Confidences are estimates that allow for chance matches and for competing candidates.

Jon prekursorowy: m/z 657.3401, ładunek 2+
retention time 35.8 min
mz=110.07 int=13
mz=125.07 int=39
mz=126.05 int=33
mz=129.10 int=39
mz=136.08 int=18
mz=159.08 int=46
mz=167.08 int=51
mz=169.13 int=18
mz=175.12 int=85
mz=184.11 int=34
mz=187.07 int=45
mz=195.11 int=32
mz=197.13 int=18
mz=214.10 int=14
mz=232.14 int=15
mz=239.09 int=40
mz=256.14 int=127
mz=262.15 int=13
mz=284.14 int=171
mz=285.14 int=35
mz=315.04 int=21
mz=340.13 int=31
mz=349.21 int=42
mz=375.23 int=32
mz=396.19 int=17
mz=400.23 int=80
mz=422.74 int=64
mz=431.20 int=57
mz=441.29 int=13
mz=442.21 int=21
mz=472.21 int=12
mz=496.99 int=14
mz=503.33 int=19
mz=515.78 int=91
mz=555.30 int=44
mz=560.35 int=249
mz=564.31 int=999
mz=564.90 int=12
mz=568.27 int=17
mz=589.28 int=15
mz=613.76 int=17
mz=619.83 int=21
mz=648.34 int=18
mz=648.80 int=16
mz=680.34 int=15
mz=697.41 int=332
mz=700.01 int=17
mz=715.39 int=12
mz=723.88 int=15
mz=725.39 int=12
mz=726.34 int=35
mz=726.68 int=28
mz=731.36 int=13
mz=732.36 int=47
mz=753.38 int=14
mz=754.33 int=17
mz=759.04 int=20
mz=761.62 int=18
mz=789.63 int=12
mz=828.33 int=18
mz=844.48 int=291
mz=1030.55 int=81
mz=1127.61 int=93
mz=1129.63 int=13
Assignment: GEPWFHGKLSR
Estimated probability: 0.99
Monoisotopic mass: 1312.6677 Da; Cleavages seen: 9 of 10; Precursor neutral mass: 1312.666 Da; Stretches of unproven order: G1-E2
Peak identities: 110.07 H immonium, 159.08 a2, 175.12 y1, 187.07 b2, 256.14 internal PW-CO, 262.15 y2, 284.14 internal PW, 349.21 y6^2, 375.23 y3, 422.74 y7^2, 431.20 internal PWF, 503.33 y4, 515.78 y8^2, 555.30 y9-H2O^2, 560.35 y5, 564.31 y9^2, 568.27 internal PWFH, 619.83 y10-H2O^2, 648.34 p-H2O^2, 697.41 y6, 726.34 a6, 753.38 internal PWFHGK, 754.33 b6, 844.48 y7, 1030.55 y8, 1127.61 y9

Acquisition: The origin of the sample is Homo sapiens. Digested with trypsin. Dissociation method: HCD.